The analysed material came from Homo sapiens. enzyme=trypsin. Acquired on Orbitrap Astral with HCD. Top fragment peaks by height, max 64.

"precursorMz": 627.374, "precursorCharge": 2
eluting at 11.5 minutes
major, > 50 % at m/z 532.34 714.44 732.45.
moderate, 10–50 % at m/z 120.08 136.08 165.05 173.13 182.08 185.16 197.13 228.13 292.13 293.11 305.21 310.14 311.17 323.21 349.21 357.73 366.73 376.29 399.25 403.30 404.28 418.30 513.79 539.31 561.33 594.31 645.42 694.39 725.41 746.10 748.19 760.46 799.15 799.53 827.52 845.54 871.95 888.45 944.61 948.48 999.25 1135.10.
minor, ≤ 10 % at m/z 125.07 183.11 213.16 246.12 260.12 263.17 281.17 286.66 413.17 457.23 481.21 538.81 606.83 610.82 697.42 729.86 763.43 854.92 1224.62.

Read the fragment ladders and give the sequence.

The precursor at m/z 627.374 with charge 2+ has a neutral mass of 1252.733 Da.

The b series goes from the N-terminus, and its starting value is a proton (1.007):
b1 404.28: +403.27 = V with the terminal +304.21
b2 532.34: +128.06 = Q
b3 645.42: +113.08 = L/I
b4 732.45: +87.03 = S
b5 845.54: +113.09 = L/I
b6 944.61: +99.07 = V
Remainder from the last b ion to MH+ minus water: 291.12 = a gap (could be Q + Y, in either order)

Combined: [TMTpro]-VQLSLV[gap 291.12]. These steps give only the mass of each gap. Each L may be isoleucine.

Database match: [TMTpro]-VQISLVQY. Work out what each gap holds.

- QY: calculated 291.122, observed 291.12
The peptide's calculated mass is 1252.735 Da.

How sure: 99%
Peak assignments: 532.34 b2, 732.45 b4, 714.44 b4-H2O, 292.13 y2-H2O, 845.54 b5, 827.52 b5-H2O, 404.28 b1, 645.42 b3, 293.11 y2-NH3, 310.14 y2, 376.29 a1, 136.08 Y immonium, 182.08 y1, 228.13 int VQ, 944.61 b6, 305.21 whole tag, 185.16 int LV-CO, 213.16 int LV